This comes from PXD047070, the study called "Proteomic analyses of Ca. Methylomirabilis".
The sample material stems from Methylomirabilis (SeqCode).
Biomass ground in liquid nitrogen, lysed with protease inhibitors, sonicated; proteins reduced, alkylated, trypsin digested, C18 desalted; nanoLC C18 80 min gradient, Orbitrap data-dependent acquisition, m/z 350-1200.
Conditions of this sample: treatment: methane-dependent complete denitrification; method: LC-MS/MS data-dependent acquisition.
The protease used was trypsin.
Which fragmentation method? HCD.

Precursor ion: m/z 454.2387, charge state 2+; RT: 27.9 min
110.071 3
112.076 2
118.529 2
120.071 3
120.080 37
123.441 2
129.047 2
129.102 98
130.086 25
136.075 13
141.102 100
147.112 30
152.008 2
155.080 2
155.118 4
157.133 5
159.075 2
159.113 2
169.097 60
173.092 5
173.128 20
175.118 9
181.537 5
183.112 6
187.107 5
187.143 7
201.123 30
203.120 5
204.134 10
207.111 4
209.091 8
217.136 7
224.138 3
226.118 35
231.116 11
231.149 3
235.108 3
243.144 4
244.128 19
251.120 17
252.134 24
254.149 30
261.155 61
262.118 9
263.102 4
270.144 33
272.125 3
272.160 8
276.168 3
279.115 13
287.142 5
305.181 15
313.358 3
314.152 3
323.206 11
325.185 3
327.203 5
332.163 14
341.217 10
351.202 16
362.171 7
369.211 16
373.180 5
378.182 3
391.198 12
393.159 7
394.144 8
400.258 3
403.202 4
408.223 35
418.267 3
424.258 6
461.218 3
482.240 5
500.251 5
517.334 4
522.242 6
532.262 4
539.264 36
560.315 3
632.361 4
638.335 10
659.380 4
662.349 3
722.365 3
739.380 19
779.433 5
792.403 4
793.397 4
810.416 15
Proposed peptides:
1) PATVMFNK (99%)
Formula: C41H66N10O11S | Matched intensity: 77% | Backbone bonds with an ion: 7 of 7 | Neutral mass: 906.463 Da | Order not fixed by the main ion series: none
Fragment annotation: y1+ +K (147.112) | y2+ +N (261.155) | y3+ +F (408.223) | y4+ +M (539.264) | y5+ +V (638.335) | y6+ +T (739.380) | y7+ +A (810.416) | b2+ +PA (169.097) | b3+ +T (270.144) | b4+ +V (369.211) | b5+ +M (500.251) | y1-H2O+ (129.102) | y1-NH3+ (130.086) | y2-H2O+ (243.144) | y2-NH3+ (244.128) | y3-NH3+ (391.198) | y4-NH3+ (522.242) | y7-H2O+ (792.403) | y7-NH3+ (793.397) | b3-H2O+ (252.134) | b4-H2O+ (351.202) | b5-H2O+ (482.240) | a2+ (141.102) | a4+ (341.217) | int AT-H2O (155.080) | int AT (173.092) | int TV-CO (173.128) | int TV-H2O (183.112) | int TV (201.123) | int VM-CO (203.120) | int VM (231.116) | int MF-CO (251.120) | int ATV-H2O (254.149) | int FN (262.118) | int ATV (272.160) | int MF (279.115) | int TVM-H2O (314.152) | int TVM (332.163) | int VMF (378.182) | int MFN (393.159) | int ATVM (403.202) | imm(F) (120.080)